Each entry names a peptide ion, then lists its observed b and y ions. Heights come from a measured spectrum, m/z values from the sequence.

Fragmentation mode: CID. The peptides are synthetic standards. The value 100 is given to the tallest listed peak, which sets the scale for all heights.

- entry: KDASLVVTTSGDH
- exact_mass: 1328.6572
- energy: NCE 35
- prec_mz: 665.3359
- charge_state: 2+
m/z (Th)     Int.         label
244.129      13           b2
271.104      2            y2
315.166      13           b3
328.125      9            y3
357.213      7            b7++
402.198      4            b4
408.198      4            y8++
415.157      24           y4
458.261      2            b9++
464.740      4            y9++
501.777      4            b10++
508.256      9            y10++
515.282      26           b5
516.205      35           y5
530.288      7            b11++
543.775      15           y11++
587.801      9            b12++
601.288      13           y12++
614.351      63           b6
617.253      87           y6
713.419      48           b7
716.321      100          y7
814.467      22           b8
815.389      76           y8
915.515      28           b9
928.473      24           y9
1002.547     4            b10
1015.505     28           y10
1059.568     4            b11
1086.543     28           y11
1174.595     39           b12
1201.570     46           y12
//

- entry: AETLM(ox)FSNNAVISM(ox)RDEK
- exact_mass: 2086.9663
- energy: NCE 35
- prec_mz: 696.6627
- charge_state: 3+
m/z (Th)     Int.         label
201.087      1            b2
276.155      6            y2
302.135      4            b3
391.182      3            y3
415.219      4            b4
447.721      2            y7++
497.255      2            y8++
547.283      2            y4
562.254      7            b5
589.795      3            y10++
646.817      6            y11++
690.333      13           y12++
709.323      3            b6
763.867      62           y13++
781.351      5            y6
796.355      2            b7
837.385      100          y14++
849.403      3            b15++
894.435      38           y7
906.916      7            b16++
910.398      3            b8
944.451      58           y16++
971.438      4            b17++
993.503      3            y8
1024.440     1            b9
1064.541     1            y9
1095.478     2            b10
//

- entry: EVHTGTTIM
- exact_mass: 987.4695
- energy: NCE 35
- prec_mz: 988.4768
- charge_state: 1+
m/z (Th)     Int.         label
366.177      9            b3
467.225      11           b4
524.246      6            b5
623.307      11           y6
625.294      23           b6
726.342      36           b7
760.366      58           y7
839.426      100          b8
859.434      23           y8
//

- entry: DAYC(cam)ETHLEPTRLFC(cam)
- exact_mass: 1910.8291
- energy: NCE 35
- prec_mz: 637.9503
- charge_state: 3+
m/z (Th)     Int.         label
187.071      2            b2
326.117      4            y2
350.135      6            b3
397.205      36           y6++
439.201      2            y3
495.703      4            b8++
510.165      3            b4
518.268      2            y8++
560.224      33           b9++
586.798      5            y9++
595.302      4            y4
608.751      2            b10++
696.350      4            y5
701.843      18           y11++
737.325      3            b12++
740.256      3            b6
781.858      87           y12++
793.403      70           y6
863.390      100          y13++
867.401      31           b14++
877.315      3            b7
922.445      3            y7
990.399      2            b8
1035.529     2            y8
1119.441     12           b9
//